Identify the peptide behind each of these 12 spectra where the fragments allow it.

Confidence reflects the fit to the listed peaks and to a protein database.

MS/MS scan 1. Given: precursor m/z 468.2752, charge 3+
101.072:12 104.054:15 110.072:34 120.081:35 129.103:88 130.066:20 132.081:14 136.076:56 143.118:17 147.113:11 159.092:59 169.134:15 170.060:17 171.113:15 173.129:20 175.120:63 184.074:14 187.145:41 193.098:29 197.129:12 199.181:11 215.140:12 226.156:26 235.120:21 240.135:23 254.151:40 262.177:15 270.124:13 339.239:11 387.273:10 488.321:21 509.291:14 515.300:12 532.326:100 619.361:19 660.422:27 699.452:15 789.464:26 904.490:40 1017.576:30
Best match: LGTILDEKPFIR selected as M+1 (secure, 99%)
Formula: C65H108N16O18
Species: Neurospora crassa
Precursor neutral mass: 1401.804 Da (M+1 peak)
Order not shown by the fragments: L1-G2, T3-I4, P9-I11
Assigned peaks: 120.081: Imm-F, 143.118: a2+, 171.113: b2+, 175.120: y1+, 254.151: b3-H2O+, 509.291: y8++, 515.300: y4-NH3+, 532.326: y4+, 660.422: y5+, 789.464: y6+, 904.490: y7+, 1017.576: y8+

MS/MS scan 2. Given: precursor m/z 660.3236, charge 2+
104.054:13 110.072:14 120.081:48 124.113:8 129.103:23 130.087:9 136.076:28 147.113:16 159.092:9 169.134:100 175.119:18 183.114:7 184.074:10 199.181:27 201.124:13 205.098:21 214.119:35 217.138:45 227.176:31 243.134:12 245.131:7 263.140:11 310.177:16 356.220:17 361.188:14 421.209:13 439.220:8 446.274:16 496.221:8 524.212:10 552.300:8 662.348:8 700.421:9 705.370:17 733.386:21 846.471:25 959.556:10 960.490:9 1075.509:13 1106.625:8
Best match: LMN[+0.9840]GFGFIEYK (probable, 90%)
Formula: C63H90N12O17S
Precursor mass error: +4.5 ppm
Species: Neurospora crassa
Precursor neutral mass: 1318.633 Da
Order not shown by the fragments: L1-M2, G4-F7
Assigned peaks: 104.054: Imm-M, 120.081: Imm-F, 129.103: y1-H2O+, 130.087: y1-NH3+, 136.076: Imm-Y, 147.113: y1+, 217.138: a2+, 245.131: b2+, 310.177: y2+, 421.209: y3-H2O+, 439.220: y3+, 552.300: y4+, 960.490: y8+, 1075.509: y9+

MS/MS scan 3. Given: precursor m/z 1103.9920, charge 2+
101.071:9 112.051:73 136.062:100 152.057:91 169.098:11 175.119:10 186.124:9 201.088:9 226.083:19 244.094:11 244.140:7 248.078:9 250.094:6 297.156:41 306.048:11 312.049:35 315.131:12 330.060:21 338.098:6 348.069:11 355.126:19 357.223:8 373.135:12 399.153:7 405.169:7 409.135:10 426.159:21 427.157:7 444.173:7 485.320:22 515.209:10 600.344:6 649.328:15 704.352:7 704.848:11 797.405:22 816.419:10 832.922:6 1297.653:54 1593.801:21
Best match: ENEAAPAQPQQQSEDKIS[+79.9663]R selected as M+1 (secure, 99%)
Formula: C86H141N28O38P
Species: Neurospora crassa
Precursor neutral mass: 2205.969 Da (M+1 peak)
Order not shown by the fragments: E1-N2, P6-S18
Assigned peaks: 101.071: Imm-Q, 175.119: y1+, 226.083: b2-H2O+, 244.094: b2+, 244.140: y2-H3PO4+, 297.156: int(PAQ), 315.131: int(NEA), 355.126: b3-H2O+, 357.223: y3-H3PO4+, 373.135: b3+, 426.159: b4-H2O+, 444.173: b4+, 485.320: y4-H3PO4+, 515.209: b5+, 600.344: y5-H3PO4+, 649.328: y11-H3PO4++, 797.405: y14-H3PO4++, 816.419: y7-H3PO4+, 832.922: y15-H3PO4++, 1297.653: y11-H3PO4+, 1593.801: y14-H3PO4+

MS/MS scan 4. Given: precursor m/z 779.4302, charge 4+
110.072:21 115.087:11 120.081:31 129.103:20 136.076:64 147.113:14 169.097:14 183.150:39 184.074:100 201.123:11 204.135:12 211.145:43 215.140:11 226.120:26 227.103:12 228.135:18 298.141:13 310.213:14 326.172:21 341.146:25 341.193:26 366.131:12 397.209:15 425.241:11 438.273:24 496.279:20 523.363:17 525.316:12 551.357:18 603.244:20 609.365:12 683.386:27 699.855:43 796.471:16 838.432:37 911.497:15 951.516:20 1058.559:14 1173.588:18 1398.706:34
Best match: APEVVLNDLITPLVGALPQDFDLSAALHGK selected as M+1 (secure, 99%)
Formula: C142H229N35O43
Species: Neurospora crassa
Precursor neutral mass: 3113.692 Da (M+1 peak)
Order not shown by the fragments: A1-P2, N7-D8, I10-L17, P18-Q19, S24-A25, A26-L27
Assigned peaks: 110.072: Imm-H, 120.081: Imm-F, 129.103: y1-H2O+, 147.113: y1+, 169.097: b2+, 183.150: int(PL-CO), 201.123: int(LS), 204.135: y2+, 211.145: int(PL), 215.140: int(IT), 226.120: int(PQ), 227.103: int(PE), 228.135: int(LN), 298.141: b3+, 310.213: int(PLV), 326.172: int(PEV), 341.146: int(PQD), 341.193: y3+, 397.209: b4+, 425.241: int(PEVV), 438.273: int(PLVGA), 496.279: b5+, 525.316: y5+, 551.357: int(PLVGAL), 603.244: int(PQDFD), 609.365: b6+, 683.386: y7+, 699.855: y13++, 796.471: y8+, 838.432: b8+, 911.497: y9+, 951.516: b9+, 1058.559: y10+, 1173.588: y11+, 1398.706: y13+

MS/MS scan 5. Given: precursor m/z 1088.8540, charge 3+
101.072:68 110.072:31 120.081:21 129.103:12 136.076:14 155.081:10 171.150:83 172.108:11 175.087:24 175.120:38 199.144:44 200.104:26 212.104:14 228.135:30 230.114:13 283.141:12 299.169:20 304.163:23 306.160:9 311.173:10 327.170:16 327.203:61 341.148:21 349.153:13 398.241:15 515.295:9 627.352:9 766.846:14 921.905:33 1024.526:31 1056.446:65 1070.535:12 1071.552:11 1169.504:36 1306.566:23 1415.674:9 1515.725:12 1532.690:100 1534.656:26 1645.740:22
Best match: VVQATGATVQSTC[+57.0215]SDILPEHLGTC[+57.0215]GTFEER selected as M+1 (probable, 90%)
Formula: C136H219N39O50S2
Species: Neurospora crassa
Precursor neutral mass: 3263.540 Da (M+1 peak)
Order not shown by the fragments: T5-A7, T8-I16, P18-E19, H20-L21, G22-E28
Assigned peaks: 101.072: Imm-Q, 110.072: Imm-H, 120.081: Imm-F, 171.150: a2+, 172.108: int(QA-CO), 175.120: y1+, 199.144: b2+, 200.104: int(QA), 212.104: int(ATG-H2O), 228.135: int(VQ), 230.114: int(ATG), 304.163: y2+, 327.203: b3+, 398.241: b4+, 627.352: b7+, 766.846: y13++, 1024.526: b11-H2O+, 1056.446: y9+, 1306.566: y11+, 1532.690: y13+, 1645.740: y14+

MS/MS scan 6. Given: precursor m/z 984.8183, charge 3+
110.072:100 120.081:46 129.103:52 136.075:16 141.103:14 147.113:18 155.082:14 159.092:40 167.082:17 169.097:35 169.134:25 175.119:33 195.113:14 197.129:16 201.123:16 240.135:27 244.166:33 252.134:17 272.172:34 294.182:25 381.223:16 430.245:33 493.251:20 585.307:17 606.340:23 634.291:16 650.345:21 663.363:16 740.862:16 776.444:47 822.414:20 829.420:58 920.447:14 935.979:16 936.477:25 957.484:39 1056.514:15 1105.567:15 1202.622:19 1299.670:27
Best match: ATPPVSFGPAS[+79.9663]PLHVNPPPPSTDNIHPK selected as M+1 (outside chance, 30%) or AT[+79.9663]PPVSFGPASPLHVNPPPPSTDNIHPK selected as M+1 (outside chance, 20%) or ATPPVS[+79.9663]FGPASPLHVNPPPPSTDNIHPK selected as M+1 (outside chance, 5%) or something unlisted (uncertain, 45%)
Precursor neutral mass: 2951.433 Da (M+1 peak)
Assigned peaks (first sequence): 110.072: Imm-H, 120.081: Imm-F, 129.103: y1-H2O+, 147.113: y1+, 155.082: b2-H2O+, 244.166: y2+, 252.134: b3-H2O+, 294.182: int(PPV), 381.223: y3+, 585.307: int(PPVSFG), 650.345: y12++, 1105.567: y10+, 1202.622: y11+, 1299.670: y12+

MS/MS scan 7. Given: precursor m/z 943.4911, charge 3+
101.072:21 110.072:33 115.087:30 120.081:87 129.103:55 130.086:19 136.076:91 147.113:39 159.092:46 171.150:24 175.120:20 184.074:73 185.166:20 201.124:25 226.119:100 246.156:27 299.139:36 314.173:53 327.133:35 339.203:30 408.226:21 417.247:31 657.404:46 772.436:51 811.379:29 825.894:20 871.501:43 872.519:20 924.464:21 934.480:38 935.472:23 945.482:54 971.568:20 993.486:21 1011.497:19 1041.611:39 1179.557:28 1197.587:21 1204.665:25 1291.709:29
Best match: YYLYHALSWPQLSYVAVDVSRPAK selected as M+2 (probable, 95%) or YYLYHALSWPQ[+0.9840]LSYVAVDVSRPAK selected as M+1 (outside chance, 5%)
Formula: C135H196N32O35
Species: Neurospora crassa
Precursor neutral mass: 2827.451 Da (M+2 peak)
Order not shown by the fragments: L3-A6, P10-L12, V15-A16, V19-A23
Assigned peaks (first sequence): 101.072: Imm-Q, 110.072: Imm-H, 129.103: y1-H2O+, 130.086: y1-NH3+, 136.076: Imm-Y, 147.113: y1+, 159.092: Imm-W, 201.124: y2-NH3+, 226.119: int(PQ), 299.139: a2+, 314.173: int(VDV), 327.133: b2+, 339.203: int(PQL), 657.404: y6+, 772.436: y7+, 811.379: b6+, 871.501: y8+, 924.464: b7+, 993.486: b8-H2O+, 1011.497: b8+, 1041.611: y10+, 1179.557: b9-H2O+, 1197.587: b9+, 1204.665: y11+, 1291.709: y12+

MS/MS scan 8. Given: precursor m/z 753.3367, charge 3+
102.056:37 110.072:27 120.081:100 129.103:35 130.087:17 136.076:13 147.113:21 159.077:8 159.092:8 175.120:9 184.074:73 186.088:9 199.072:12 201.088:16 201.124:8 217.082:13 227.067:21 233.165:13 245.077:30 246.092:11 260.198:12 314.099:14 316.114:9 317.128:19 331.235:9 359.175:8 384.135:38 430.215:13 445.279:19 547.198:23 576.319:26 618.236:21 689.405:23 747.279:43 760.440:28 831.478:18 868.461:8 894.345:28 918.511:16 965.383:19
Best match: DMHYAEFAEDESAALMNAIK selected as M+2 (secure, 99%)
Formula: C97H146N24O34S2
Species: Neurospora crassa
Precursor neutral mass: 2256.988 Da (M+2 peak)
Order not shown by the fragments: D1-H3, E9-E11
Assigned peaks: 102.056: Imm-E, 110.072: Imm-H, 120.081: Imm-F, 129.103: y1-H2O+, 130.087: y1-NH3+, 136.076: Imm-Y, 147.113: y1+, 159.077: int(SA), 186.088: int(NA), 199.072: int(ES-H2O), 201.088: int(AE), 217.082: int(ES), 227.067: int(ED-H2O), 245.077: int(ED), 246.092: int(MN), 260.198: y2+, 316.114: int(AED), 317.128: int(MNA), 331.235: y3+, 359.175: int(LMN), 384.135: b3+, 430.215: int(ALMN), 445.279: y4+, 547.198: b4+, 576.319: y5+, 618.236: b5+, 689.405: y6+, 747.279: b6+, 760.440: y7+, 831.478: y8+, 894.345: b7+, 918.511: y9+, 965.383: b8+

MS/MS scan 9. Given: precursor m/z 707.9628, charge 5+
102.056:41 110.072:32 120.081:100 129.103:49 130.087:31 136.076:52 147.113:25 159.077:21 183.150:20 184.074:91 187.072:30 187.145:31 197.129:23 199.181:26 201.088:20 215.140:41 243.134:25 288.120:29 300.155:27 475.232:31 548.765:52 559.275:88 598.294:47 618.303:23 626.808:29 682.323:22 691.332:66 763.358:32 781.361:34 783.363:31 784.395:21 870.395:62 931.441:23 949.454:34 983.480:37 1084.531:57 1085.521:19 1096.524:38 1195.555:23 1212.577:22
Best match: ELHHTYPAFVGELITTSAELLQTLSSHPDAEK selected as M+1 (secure, 99%)
Formula: C158H244N40O52
Species: Neurospora crassa
Precursor neutral mass: 3534.778 Da (M+1 peak)
Order not shown by the fragments: E1-L2, H3-T5, P7-A8, L13-A18, E19-L21, S26-H27, P28-E31
Assigned peaks: 102.056: a1+, 110.072: Imm-H, 120.081: Imm-F, 129.103: y1-H2O+, 130.087: y1-NH3+, 136.076: Imm-Y, 147.113: y1+, 159.077: int(SA), 187.072: int(GE), 201.088: int(AE), 215.140: a2+, 243.134: b2+, 288.120: int(SAE), 300.155: int(GEL), 475.232: b8++, 548.765: b9++, 559.275: y5+, 598.294: b10++, 618.303: b5+, 626.808: b11++, 682.323: b12-H2O++, 691.332: b12++, 763.358: b6-H2O+, 781.361: b6+, 783.363: y7+, 784.395: y14++, 870.395: y8+, 931.441: b8-H2O+, 949.454: b8+, 983.480: y9+, 1084.531: y10+, 1096.524: b9+, 1195.555: y11-NH3+, 1212.577: y11+

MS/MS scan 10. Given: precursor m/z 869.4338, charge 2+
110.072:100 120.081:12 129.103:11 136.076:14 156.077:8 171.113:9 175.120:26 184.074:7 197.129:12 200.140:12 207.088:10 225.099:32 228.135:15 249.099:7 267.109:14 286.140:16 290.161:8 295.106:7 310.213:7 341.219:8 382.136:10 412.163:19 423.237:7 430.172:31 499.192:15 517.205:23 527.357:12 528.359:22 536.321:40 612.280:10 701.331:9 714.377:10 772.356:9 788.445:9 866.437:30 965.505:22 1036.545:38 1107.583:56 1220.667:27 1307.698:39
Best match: YEHSLAAVTNDIFTR selected as M+1 (secure, 99%)
Formula: C77H117N21O25
Species: Neurospora crassa
Precursor neutral mass: 1736.853 Da (M+1 peak)
Order not shown by the fragments: Y1-H3, T9-D11, F13-T14
Assigned peaks: 110.072: Imm-H, 120.081: Imm-F, 136.076: Imm-Y, 171.113: int(AV), 175.120: y1+, 207.088: int(HS-H2O), 225.099: int(HS), 249.099: int(EH-H2O), 267.109: int(EH), 412.163: b3-H2O+, 423.237: y3+, 430.172: b3+, 499.192: b4-H2O+, 517.205: b4+, 536.321: y4+, 612.280: b5-H2O+, 701.331: b6+, 714.377: y13-NH3++, 772.356: b7+, 866.437: y7+, 965.505: y8+, 1036.545: y9+, 1107.583: y10+, 1220.667: y11+, 1307.698: y12+

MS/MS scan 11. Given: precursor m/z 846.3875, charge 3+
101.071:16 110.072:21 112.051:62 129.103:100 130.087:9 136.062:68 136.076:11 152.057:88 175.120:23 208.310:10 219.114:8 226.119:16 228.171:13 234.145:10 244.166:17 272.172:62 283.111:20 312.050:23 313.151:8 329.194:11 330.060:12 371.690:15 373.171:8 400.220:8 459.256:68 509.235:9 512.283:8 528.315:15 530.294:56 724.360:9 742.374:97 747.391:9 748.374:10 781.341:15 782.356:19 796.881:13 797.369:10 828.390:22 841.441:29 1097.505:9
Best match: VKGDKS[+79.9663]EGQDAQGDTVVPDAPQSK selected as M+1 (uncertain, 40%) or VKGDKSEGQDAQGDT[+79.9663]VVPDAPQSK selected as M+1 (outside chance, 35%) or VKGDKS[+79.9663]EGQDAQ[+0.9840]GDTVVPDAPQSK (outside chance, 10%) or something unlisted (outside chance, 15%)
Species: Neurospora crassa
Precursor neutral mass: 2536.141 Da (M+1 peak)
Assigned peaks (first sequence): 101.071: Imm-Q, 129.103: y1-H2O+, 130.087: y1-NH3+, 228.171: b2+, 234.145: y2+, 313.151: int(PQS), 371.690: y7++, 373.171: int(GDTV), 400.220: b4+, 459.256: y4+, 509.235: int(PDAPQ), 512.283: y5-H2O+, 528.315: b5+, 530.294: y5+, 724.360: y7-H2O+, 742.374: y7+, 828.390: y16++, 841.441: y8+

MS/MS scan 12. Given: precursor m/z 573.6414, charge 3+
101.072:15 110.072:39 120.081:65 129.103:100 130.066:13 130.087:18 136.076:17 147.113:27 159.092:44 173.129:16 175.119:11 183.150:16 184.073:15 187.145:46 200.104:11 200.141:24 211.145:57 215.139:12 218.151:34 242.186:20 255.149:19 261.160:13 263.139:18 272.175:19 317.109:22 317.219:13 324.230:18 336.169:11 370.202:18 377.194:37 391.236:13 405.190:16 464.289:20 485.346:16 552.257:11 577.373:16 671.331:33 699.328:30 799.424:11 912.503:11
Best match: TLDEMSKLDDLLAPR selected as M+2 (uncertain, 55%) or something unlisted (uncertain, 45%)
Precursor neutral mass: 1717.902 Da (M+2 peak)
Assigned peaks: 175.119: y1+, 187.145: a2+, 215.139: b2+, 255.149: y2-NH3+, 272.175: y2+, 799.424: y7+, 912.503: y8+

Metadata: Sample species: Neurospora crassa. Peptides were produced with trypsin as the protease. Acquired on Q Exactive.